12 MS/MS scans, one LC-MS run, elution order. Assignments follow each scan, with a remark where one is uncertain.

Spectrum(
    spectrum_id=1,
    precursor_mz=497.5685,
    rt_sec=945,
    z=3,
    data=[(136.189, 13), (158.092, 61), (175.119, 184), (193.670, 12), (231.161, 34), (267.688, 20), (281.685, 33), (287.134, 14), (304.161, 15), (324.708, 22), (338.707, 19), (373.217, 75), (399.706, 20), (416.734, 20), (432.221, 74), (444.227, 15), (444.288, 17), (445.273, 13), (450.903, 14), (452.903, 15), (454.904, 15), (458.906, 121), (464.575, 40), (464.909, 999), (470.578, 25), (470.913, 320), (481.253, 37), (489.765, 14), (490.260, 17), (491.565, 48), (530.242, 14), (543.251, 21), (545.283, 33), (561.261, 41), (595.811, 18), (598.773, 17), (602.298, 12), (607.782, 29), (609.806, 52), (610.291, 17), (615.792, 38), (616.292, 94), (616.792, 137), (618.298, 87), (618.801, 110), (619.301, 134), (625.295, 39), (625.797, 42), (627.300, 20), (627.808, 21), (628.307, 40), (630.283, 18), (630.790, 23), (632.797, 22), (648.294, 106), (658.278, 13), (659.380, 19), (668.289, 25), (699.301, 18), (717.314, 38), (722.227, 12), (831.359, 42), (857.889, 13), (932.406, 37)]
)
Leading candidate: [TMTpro]-RTNS[Phospho]SEQER [very strong]
Mass error: -0.7 ppm | Neutral mass: 1489.684 Da
Marked peaks: 464.91 -> precursor-H3PO4^3+, 175.12 -> y1, 648.29 -> y5, 373.22 -> b4-H3PO4^2+, 432.22 -> y3, 158.09 -> y1-NH3, 609.81 -> b8-H3PO4^2+, 491.57 -> precursor-H2O^3+, 831.36 -> y7-H3PO4, 561.26 -> y4, 717.31 -> y6-H3PO4, 932.41 -> y8-H3PO4, 481.25 -> b6-H3PO4^2+, 231.16 -> b1^2+, 281.69 -> b2^2+, 545.28 -> b7-H3PO4^2+, 543.25 -> y4-H2O, 416.73 -> b5-H3PO4^2+, 338.71 -> b3^2+, 659.38 -> b3-NH3, 630.28 -> y5-H2O, 304.16 -> y2, 530.24 -> b6^2+, 287.13 -> y2-NH3

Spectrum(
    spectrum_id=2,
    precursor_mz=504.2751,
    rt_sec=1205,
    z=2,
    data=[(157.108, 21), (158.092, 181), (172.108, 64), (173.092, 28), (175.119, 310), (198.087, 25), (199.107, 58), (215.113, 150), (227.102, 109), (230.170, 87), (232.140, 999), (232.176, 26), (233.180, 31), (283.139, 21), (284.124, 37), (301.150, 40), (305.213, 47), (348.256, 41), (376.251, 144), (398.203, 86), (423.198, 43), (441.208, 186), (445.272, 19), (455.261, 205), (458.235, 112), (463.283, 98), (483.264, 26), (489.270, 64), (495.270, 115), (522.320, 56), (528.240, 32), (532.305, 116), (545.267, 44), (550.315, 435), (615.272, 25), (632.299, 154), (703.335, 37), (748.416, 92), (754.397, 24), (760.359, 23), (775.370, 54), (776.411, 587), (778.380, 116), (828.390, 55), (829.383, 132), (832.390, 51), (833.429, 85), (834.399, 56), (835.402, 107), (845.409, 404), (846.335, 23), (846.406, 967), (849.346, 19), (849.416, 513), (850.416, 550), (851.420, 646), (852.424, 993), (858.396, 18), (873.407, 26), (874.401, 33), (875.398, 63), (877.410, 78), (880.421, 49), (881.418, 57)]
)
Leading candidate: [TMTpro]-ASSPEGR [very strong]
Mass error: -1.2 ppm | Neutral mass: 1006.536 Da
Marked peaks: 232.14 -> y2, 776.41 -> b5, 550.32 -> b3, 175.12 -> y1, 441.21 -> y4-NH3, 158.09 -> y1-NH3, 632.30 -> y6, 215.11 -> y2-NH3, 376.25 -> b1, 532.31 -> b3-H2O, 495.27 -> precursor-H2O^2+, 458.24 -> y4, 463.28 -> b2, 748.42 -> a5, 833.43 -> b6, 522.32 -> a3, 305.21 -> tag ion, 545.27 -> y5, 348.26 -> a1, 284.12 -> int PEG, 528.24 -> y5-NH3, 615.27 -> y6-NH3, 157.11 -> y1-H2O, 445.27 -> b2-H2O

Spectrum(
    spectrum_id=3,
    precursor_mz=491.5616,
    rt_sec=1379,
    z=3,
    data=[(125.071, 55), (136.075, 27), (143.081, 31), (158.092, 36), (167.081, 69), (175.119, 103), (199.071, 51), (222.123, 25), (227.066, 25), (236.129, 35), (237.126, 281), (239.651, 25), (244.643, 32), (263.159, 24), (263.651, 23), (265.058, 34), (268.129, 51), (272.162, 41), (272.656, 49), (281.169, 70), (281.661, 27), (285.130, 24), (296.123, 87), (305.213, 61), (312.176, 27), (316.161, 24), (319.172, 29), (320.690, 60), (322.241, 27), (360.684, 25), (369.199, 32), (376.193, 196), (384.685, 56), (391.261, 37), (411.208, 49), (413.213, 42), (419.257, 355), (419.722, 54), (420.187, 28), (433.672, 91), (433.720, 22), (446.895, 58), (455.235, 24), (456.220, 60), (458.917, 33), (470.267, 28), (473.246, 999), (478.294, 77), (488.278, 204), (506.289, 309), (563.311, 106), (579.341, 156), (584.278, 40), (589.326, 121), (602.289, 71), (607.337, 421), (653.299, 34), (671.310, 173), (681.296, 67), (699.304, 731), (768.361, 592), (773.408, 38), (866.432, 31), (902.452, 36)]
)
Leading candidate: [TMTpro]-NSTPS[Phospho]EPGSGR [very strong]
Mass error: +0.1 ppm | Neutral mass: 1471.663 Da
Marked peaks: 473.25 -> y5, 768.36 -> y8-H3PO4, 607.34 -> b3, 419.26 -> b1, 506.29 -> b2, 237.13 -> y5^2+, 488.28 -> b2-H2O, 376.19 -> y4, 671.31 -> y7-H3PO4, 579.34 -> a3, 589.33 -> b3-H2O, 175.12 -> y1, 433.67 -> y8^2+, 478.29 -> a2, 602.29 -> y6, 305.21 -> tag ion, 456.22 -> y5-NH3, 384.69 -> y8-H3PO4^2+, 584.28 -> y6-H2O, 773.41 -> b5-H3PO4, 391.26 -> a1, 902.45 -> b6-H3PO4, 158.09 -> y1-NH3, 265.06 -> int PS[Phospho], 319.17 -> y3, 455.24 -> y5-H2O

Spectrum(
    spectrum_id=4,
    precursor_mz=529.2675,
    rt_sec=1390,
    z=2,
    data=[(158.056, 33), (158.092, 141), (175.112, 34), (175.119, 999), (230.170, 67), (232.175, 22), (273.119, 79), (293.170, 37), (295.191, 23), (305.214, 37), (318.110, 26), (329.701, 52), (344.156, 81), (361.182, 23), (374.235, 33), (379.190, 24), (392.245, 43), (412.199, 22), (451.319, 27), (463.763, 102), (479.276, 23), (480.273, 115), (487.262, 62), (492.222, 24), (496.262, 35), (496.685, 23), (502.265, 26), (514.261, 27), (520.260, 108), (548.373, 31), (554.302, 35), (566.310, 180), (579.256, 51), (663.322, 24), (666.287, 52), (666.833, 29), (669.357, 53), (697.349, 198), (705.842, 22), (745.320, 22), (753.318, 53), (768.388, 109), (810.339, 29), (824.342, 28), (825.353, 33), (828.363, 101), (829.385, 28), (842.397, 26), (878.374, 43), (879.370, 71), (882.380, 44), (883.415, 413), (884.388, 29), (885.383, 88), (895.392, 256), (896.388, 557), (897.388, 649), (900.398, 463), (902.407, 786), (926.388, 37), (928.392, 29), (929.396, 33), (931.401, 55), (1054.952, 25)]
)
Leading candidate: [TMTpro]-SSSMADR [very strong]
Mass error: +0.9 ppm | Neutral mass: 1056.520 Da
Marked peaks: 175.12 -> y1, 883.42 -> b6, 697.35 -> b4, 566.31 -> b3, 158.09 -> y1-NH3, 768.39 -> b5, 520.26 -> precursor-H2O^2+, 344.16 -> y3-NH3, 273.12 -> y2-NH3, 669.36 -> a4, 666.29 -> y6, 579.26 -> y5, 392.25 -> b1, 305.21 -> tag ion, 318.11 -> int MAD, 492.22 -> y4, 479.28 -> b2, 361.18 -> y3

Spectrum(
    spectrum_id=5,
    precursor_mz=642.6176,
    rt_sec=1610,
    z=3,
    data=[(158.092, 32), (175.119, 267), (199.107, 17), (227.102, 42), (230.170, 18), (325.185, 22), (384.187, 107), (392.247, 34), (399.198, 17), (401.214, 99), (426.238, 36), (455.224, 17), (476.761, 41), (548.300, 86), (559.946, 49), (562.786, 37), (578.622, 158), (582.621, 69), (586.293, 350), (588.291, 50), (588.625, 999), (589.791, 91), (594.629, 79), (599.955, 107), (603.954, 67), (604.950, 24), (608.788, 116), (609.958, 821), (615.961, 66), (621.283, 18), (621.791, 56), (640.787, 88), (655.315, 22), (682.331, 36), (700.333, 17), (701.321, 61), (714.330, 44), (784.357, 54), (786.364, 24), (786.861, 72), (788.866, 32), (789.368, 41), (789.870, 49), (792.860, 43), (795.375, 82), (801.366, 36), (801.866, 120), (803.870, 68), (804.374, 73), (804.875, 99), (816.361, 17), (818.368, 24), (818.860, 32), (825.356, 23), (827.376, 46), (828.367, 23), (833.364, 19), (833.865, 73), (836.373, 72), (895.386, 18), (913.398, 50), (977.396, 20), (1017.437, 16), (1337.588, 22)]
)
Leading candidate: [TMTpro]-SSS[Phospho]FREM[Oxidation]DGQPER [weak]; [TMTpro]-SS[Phospho]SFREM[Oxidation]DGQPER [very weak]; [TMTpro]-S[Phospho]SSFREM[Oxidation]DGQPER [very weak]
Neutral mass: 1924.831 Da
Marked peaks, taking the likeliest candidate: 609.96 -> precursor-H3PO4^3+, 586.29 -> y5, 175.12 -> y1, 608.79 -> y10-CH4SO^2+, 384.19 -> y3-NH3, 401.21 -> y3, 640.79 -> y10^2+, 548.30 -> b3-H3PO4, 701.32 -> y6, 621.79 -> b8-H3PO4^2+, 784.36 -> y7-CH4SO, 913.40 -> y8-CH4SO, 827.38 -> b12-H3PO4^2+, 714.33 -> b10-H3PO4^2+, 426.24 -> b5-H3PO4^2+, 392.25 -> b1, 158.09 -> y1-NH3, 977.40 -> y8, 621.28 -> precursor-CH4SO^3+

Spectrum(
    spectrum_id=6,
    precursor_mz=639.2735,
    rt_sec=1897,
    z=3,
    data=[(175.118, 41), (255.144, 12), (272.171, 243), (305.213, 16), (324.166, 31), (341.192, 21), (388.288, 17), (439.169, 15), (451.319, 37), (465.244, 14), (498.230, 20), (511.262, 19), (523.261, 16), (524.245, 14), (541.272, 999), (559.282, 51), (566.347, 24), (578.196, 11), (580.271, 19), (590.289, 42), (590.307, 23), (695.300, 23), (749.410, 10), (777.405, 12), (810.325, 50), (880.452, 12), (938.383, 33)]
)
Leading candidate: [TMTpro]-C[Carbamidomethyl]DDDQMS[Phospho]NDK[TMTpro] [strong]
Mass error: +0.0 ppm | Neutral mass: 1914.799 Da
Marked peaks: 810.33 -> b4, 451.32 -> y1, 938.38 -> b5, 566.35 -> y2, 695.30 -> b3, 580.27 -> b2, 305.21 -> tag ion, 465.24 -> b1, 880.45 -> y5-H3PO4, 749.41 -> y4-H3PO4

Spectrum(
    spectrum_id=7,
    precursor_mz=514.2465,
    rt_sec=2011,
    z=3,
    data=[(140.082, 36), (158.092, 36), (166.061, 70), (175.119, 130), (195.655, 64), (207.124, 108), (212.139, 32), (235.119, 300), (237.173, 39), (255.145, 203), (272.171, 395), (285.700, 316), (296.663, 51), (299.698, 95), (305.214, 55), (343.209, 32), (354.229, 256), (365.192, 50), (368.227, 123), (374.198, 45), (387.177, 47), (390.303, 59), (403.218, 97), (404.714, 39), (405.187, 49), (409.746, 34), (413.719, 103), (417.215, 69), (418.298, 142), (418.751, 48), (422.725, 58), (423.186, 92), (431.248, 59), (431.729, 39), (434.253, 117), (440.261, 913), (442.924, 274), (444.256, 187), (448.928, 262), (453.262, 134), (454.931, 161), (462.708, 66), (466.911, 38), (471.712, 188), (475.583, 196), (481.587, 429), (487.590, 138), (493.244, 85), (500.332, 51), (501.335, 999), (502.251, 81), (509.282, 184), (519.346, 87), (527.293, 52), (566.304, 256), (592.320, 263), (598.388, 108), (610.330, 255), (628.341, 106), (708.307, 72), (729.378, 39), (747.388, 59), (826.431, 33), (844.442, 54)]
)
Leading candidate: [TMTpro]-IT[Phospho]PHTS[Phospho]PAPR [moderate]; [TMTpro]-IT[Phospho]PHT[Phospho]SPAPR [very weak]
Neutral mass: 1539.718 Da
Marked peaks, taking the likeliest candidate: 501.34 -> b2-H3PO4, 440.26 -> y4, 481.59 -> precursor-H3PO4^3+, 272.17 -> y2, 235.12 -> int PH, 610.33 -> y6-H3PO4, 255.15 -> y2-NH3, 471.71 -> y8^2+, 509.28 -> y5-H3PO4, 418.30 -> b1, 175.12 -> y1, 368.23 -> b4-H3PO4^2+, 207.12 -> int PH-CO, 598.39 -> b3-H3PO4, 423.19 -> y7^2+, 502.25 -> b6-H3PO4^2+, 708.31 -> y6, 417.22 -> b4^2+, 462.71 -> y8-H2O^2+, 747.39 -> y7-H3PO4, 390.30 -> a1, 422.73 -> y8-H3PO4^2+, 305.21 -> tag ion, 844.44 -> y8-H3PO4, 418.75 -> b5-H3PO4^2+, 374.20 -> y7-H3PO4^2+, 158.09 -> y1-NH3, 343.21 -> y3

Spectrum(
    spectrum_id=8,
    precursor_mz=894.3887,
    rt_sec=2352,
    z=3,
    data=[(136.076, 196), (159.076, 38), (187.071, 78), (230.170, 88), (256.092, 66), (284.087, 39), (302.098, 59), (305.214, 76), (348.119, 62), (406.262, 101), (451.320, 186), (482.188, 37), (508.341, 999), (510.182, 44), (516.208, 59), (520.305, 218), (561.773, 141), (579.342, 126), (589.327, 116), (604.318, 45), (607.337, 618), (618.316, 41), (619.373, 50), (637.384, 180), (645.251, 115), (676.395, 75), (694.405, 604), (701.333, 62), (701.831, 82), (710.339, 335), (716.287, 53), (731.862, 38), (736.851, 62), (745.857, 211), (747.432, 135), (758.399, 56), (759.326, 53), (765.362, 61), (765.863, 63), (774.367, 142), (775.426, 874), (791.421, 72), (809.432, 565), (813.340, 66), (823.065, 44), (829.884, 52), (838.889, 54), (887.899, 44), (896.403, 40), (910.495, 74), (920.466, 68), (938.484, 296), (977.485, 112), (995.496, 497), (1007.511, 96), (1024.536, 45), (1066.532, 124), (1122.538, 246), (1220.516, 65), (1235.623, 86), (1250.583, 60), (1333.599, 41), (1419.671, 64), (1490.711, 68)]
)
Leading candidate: [TMTpro]-TNSPAYS[Phospho]DIS[Phospho]DAGEDGEGK[TMTpro] [very strong]
Mass error: +0.1 ppm | Neutral mass: 2680.144 Da
Marked peaks: 508.34 -> y2, 775.43 -> b5, 607.34 -> b3, 694.41 -> y4, 809.43 -> y5, 995.50 -> y7, 938.48 -> b6, 1122.54 -> b8-H3PO4, 520.31 -> b2, 136.08 -> imm Y, 451.32 -> y1, 637.38 -> y3, 747.43 -> a5, 579.34 -> a3, 1066.53 -> y8, 589.33 -> b3-H2O, 977.49 -> y7-H2O, 406.26 -> b1, 1007.51 -> b7-H3PO4, 1235.62 -> b9-H3PO4, 187.07 -> int DA, 305.21 -> tag ion, 676.40 -> y4-H2O, 910.50 -> a6, 791.42 -> y5-H2O, 1220.52 -> b8, 1250.58 -> y10-H3PO4, 302.10 -> int GED, 758.40 -> b5-NH3, 619.37 -> y3-H2O, 1333.60 -> b9, 284.09 -> int GED-H2O, 159.08 -> int DA-CO

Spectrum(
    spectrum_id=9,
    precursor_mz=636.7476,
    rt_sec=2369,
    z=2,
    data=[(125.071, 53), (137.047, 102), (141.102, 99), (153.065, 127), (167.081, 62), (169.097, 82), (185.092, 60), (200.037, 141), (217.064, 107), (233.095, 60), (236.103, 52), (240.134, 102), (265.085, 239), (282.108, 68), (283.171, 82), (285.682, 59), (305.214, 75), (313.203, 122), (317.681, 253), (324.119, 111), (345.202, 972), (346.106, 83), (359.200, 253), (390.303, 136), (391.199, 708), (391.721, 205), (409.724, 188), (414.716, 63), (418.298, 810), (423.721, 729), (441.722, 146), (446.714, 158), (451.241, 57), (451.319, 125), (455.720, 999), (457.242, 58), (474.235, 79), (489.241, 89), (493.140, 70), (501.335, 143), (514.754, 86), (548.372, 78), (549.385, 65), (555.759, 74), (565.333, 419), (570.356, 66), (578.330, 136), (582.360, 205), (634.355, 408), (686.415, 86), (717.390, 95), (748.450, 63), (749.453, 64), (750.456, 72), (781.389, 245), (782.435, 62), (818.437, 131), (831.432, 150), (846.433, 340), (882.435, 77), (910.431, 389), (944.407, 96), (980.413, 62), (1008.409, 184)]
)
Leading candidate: [TMTpro]-LM[Oxidation]S[Phospho]M[Oxidation]EMD [very strong]
Mass error: -0.2 ppm | Neutral mass: 1271.481 Da
Marked peaks: 418.30 -> b1, 565.33 -> b2, 634.36 -> b3-H3PO4, 910.43 -> b5-H3PO4, 781.39 -> b4-H3PO4, 265.09 -> y2, 1008.41 -> b5, 501.34 -> b2-CH4SO, 390.30 -> a1, 944.41 -> b5-CH4SO, 305.21 -> tag ion, 980.41 -> a5

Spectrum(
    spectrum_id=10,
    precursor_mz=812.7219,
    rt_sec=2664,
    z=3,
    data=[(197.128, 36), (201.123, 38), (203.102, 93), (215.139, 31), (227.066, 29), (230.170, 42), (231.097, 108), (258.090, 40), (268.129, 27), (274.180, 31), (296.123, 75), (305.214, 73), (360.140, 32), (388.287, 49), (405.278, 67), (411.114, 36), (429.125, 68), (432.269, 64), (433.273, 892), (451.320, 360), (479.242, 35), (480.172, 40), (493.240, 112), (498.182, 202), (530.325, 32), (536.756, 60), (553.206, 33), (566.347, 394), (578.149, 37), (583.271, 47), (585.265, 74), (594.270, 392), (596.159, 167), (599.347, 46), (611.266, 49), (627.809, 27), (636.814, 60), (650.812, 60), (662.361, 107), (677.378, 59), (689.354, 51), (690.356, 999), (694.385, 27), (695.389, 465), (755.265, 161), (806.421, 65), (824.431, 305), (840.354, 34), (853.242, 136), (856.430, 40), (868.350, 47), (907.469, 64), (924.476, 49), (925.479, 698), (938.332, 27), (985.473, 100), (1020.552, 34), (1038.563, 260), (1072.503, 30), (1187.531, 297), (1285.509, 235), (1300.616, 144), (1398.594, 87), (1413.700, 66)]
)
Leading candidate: [TMTpro]-QPC[Carbamidomethyl]PS[Phospho]ESDIITEEDK[TMTpro] [very strong]
Mass error: +0.6 ppm | Neutral mass: 2435.144 Da
Marked peaks: 690.36 -> b3, 433.27 -> b1, 925.48 -> y5, 695.39 -> y3, 566.35 -> y2, 451.32 -> y1, 824.43 -> y4, 1187.53 -> b8-H3PO4, 1038.56 -> y6, 1285.51 -> b8, 596.16 -> int PS[Phospho]ESD, 1300.62 -> b9-H3PO4, 231.10 -> int TE, 662.36 -> a3, 985.47 -> b6-H3PO4, 203.10 -> int TE-CO, 1398.59 -> b9, 305.21 -> tag ion, 405.28 -> a1, 1413.70 -> b10-H3PO4, 806.42 -> y4-H2O, 907.47 -> y5-H2O, 677.38 -> y3-H2O, 258.09 -> int PC[Carbamidomethyl], 856.43 -> b5-H3PO4, 197.13 -> int IT-H2O, 1020.55 -> y6-H2O, 360.14 -> int TEE, 530.33 -> b2, 215.14 -> int IT, 1072.50 -> b7-H3PO4

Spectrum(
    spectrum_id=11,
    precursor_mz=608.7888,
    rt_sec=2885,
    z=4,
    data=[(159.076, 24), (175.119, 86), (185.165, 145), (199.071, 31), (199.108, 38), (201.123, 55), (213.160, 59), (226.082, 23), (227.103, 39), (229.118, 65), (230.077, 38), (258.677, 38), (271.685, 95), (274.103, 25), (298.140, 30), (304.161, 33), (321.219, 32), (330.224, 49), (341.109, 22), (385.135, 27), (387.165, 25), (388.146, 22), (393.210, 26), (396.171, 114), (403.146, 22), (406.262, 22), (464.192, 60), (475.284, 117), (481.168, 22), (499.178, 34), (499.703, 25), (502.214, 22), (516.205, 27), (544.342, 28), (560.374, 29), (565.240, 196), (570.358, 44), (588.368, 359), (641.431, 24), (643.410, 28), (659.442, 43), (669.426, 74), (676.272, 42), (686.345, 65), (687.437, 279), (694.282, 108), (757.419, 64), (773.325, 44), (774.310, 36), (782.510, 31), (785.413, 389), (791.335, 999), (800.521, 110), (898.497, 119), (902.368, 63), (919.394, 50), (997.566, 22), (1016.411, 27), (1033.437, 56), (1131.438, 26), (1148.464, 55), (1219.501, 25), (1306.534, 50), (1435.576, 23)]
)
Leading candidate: [TMTpro]-TS[Phospho]LVIVESADNQPETC[Carbamidomethyl]ER [very strong]
Mass error: -0.1 ppm | Neutral mass: 2431.126 Da
Marked peaks: 791.34 -> y6, 785.41 -> b4, 588.37 -> b3-H3PO4, 687.44 -> b4-H3PO4, 565.24 -> y4, 185.17 -> int LV-CO, 898.50 -> b5, 475.28 -> b2-H3PO4, 396.17 -> y6^2+, 800.52 -> b5-H3PO4, 694.28 -> y5, 175.12 -> y1, 229.12 -> int VE, 686.35 -> b3, 757.42 -> a4, 902.37 -> y7-NH3, 464.19 -> y3, 213.16 -> int LV, 1033.44 -> y8, 201.12 -> int VE-CO, 1148.46 -> y9, 919.39 -> y7, 1306.53 -> y11, 773.33 -> y6-H2O, 676.27 -> y5-H2O, 227.10 -> int PE, 230.08 -> int DN, 199.11 -> int PE-CO, 774.31 -> y6-NH3, 304.16 -> y2, 1016.41 -> y8-NH3, 1131.44 -> y9-NH3, 274.10 -> int SAD, 387.17 -> y6-H2O^2+, 1219.50 -> y10, 159.08 -> int SA, 1435.58 -> y12, 388.15 -> int SADN, 403.15 -> int ESAD, 406.26 -> b1, 997.57 -> b6

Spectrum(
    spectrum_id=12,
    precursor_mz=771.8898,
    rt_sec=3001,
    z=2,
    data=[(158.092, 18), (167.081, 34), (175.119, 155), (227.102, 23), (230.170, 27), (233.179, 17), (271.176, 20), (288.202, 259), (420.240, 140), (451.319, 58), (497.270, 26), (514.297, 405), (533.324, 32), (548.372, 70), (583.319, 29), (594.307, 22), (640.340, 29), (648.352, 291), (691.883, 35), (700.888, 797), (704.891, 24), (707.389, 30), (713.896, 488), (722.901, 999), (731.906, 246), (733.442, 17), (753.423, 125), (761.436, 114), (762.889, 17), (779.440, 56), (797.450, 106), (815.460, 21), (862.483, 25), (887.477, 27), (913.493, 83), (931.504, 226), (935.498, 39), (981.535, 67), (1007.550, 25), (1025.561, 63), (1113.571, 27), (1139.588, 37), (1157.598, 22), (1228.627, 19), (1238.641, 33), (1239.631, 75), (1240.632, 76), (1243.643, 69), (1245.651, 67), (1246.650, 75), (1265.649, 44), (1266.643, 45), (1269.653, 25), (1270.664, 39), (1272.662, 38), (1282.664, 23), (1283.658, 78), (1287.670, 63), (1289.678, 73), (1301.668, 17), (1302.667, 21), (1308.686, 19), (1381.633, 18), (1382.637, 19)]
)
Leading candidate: [TMTpro]-DLDITS[Phospho]PELR [very strong]
Mass error: -0.8 ppm | Neutral mass: 1541.765 Da
Marked peaks: 722.90 -> precursor-H3PO4^2+, 514.30 -> y4, 648.35 -> b3, 288.20 -> y2, 931.50 -> b6-H3PO4, 175.12 -> y1, 420.24 -> b1, 761.44 -> b4, 797.45 -> y7-H3PO4, 1025.56 -> y9-H3PO4, 533.32 -> b2, 583.32 -> y5-H3PO4, 497.27 -> y4-NH3, 862.48 -> b5, 227.10 -> int PE, 1157.60 -> b8-H3PO4, 271.18 -> y2-NH3, 158.09 -> y1-NH3, 762.89 -> precursor-H2O^2+, 733.44 -> a4

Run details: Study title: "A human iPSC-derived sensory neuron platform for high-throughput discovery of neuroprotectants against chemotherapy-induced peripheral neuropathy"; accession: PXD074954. Source species: Homo sapiens. Experimental condition: run type: fraction series; extract: Fe-NTA phosphopeptide enrichment; fraction: 7. Peptides were produced with trypsin as the protease. Acquisition details: instrument Orbitrap Ascend, fragmentation HCD.